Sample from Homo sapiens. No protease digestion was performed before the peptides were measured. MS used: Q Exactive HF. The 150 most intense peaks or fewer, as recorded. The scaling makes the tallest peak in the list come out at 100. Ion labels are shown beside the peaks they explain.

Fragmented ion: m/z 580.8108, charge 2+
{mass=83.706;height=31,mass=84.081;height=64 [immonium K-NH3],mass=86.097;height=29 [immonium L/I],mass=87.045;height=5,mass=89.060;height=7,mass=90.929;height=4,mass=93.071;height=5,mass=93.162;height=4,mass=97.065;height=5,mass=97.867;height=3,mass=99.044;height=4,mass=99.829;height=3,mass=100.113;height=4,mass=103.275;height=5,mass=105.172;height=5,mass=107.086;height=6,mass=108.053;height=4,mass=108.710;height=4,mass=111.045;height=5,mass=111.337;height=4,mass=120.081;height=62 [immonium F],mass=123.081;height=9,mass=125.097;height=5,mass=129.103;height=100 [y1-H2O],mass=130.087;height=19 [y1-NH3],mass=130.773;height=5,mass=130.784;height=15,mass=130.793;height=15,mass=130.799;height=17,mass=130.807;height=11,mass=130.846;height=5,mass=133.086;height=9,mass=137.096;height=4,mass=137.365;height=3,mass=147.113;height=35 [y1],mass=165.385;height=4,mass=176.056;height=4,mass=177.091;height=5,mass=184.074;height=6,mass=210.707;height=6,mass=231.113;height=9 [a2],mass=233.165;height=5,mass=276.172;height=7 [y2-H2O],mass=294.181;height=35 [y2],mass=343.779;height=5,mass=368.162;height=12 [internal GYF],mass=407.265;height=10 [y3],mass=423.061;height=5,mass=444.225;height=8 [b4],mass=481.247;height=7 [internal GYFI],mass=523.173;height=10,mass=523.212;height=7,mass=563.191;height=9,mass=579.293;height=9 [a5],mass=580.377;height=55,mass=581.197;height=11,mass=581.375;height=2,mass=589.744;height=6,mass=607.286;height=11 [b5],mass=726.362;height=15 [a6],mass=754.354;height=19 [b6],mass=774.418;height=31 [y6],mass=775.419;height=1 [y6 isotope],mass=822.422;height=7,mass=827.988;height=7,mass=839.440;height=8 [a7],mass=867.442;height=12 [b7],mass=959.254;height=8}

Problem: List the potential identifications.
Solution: (-17.03)-QFKGYFIFK
ID confidence: near certain, 99%

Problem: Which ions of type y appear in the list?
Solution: y1, y2, y3 and y6.